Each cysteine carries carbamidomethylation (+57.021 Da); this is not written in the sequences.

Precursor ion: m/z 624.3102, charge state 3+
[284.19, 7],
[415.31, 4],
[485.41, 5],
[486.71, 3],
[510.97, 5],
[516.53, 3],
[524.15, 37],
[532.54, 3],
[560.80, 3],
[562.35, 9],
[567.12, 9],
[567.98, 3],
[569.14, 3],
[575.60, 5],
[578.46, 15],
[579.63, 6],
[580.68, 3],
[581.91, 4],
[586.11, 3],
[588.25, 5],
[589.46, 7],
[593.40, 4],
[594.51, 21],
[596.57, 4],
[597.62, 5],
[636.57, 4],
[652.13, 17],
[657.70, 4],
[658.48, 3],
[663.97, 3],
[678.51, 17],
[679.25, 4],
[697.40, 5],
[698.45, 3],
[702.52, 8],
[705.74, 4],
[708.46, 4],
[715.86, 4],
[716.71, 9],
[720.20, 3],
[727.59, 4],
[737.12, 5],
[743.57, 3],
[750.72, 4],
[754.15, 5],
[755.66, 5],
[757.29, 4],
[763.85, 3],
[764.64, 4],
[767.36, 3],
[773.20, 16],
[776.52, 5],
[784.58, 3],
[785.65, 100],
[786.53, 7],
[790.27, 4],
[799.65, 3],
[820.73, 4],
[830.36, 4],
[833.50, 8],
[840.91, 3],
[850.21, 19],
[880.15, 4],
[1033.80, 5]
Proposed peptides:
  ATEPGLFSVWAHN(+0.98)GEVR, 85%
Mods: deamidation on N13
Mass error: +4.2 ppm
Explained intensity: 41%
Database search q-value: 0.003
Neutral mass: 1869.909 Da
Residues whose order the peaks leave open: A1-T2, P4-G5, S8-R17
Fragment annotation:
y14³⁺ 524.15
y15³⁺ 567.12
y10²⁺ 578.46
y11²⁺ 652.13
y12²⁺ 708.46
y14²⁺ 785.65
y15²⁺ 850.21

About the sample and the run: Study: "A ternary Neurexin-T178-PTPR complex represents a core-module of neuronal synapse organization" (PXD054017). Organisms in this study: Mus musculus and Rattus norvegicus. Sample details: material: brain membrane fraction; treatment: affinity purification with anti-NRX1-3; method: Orbitrap Elite, CID top10. Proteolytic enzyme: trypsin. Fragment masses are of low resolution, good to about 0.5 m/z.